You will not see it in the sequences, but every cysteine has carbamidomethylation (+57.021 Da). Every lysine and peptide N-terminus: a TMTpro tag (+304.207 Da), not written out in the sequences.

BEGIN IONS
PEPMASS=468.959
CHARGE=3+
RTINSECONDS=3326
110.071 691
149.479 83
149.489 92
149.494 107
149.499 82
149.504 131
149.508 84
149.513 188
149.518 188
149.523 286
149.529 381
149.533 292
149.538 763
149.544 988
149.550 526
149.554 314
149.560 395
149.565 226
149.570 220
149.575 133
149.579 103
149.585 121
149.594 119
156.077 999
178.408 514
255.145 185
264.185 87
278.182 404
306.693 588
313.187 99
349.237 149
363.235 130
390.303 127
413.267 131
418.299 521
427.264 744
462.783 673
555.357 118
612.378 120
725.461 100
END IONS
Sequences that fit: {"LHGLQAILVH": "99%"}
Calculated mass: 1403.8574 Da; Explained intensity: 45%; Protein: Nuclear pore membrane glycoprotein 210 (NUP210, Q8TEM1); Location: 839-848; Species: Homo sapiens
Fragment annotation: 110.071 is imm H; 156.077 is y1; 255.145 is y2; 278.182 is b2++; 306.693 is b3++; 313.187 is int LQA; 363.235 is b4++; 390.303 is a1; 418.299 is b1; 427.264 is b5++; 462.783 is b6++; 555.357 is b2; 612.378 is b3; 725.461 is b4

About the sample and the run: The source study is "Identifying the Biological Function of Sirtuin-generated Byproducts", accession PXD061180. Derived from Homo sapiens. The sample: strain: HCT116; material: cell lysate; extract: soluble fraction after 48-58 °C heat gradient; multiplexed treatments: water control, O-acetyl-ADP-ribose, ADP-ribose, nicotinamide, NAD, AMP (1 mM each). Digestion was done with trypsin. Run on Orbitrap Fusion Lumos, fragmented with HCD.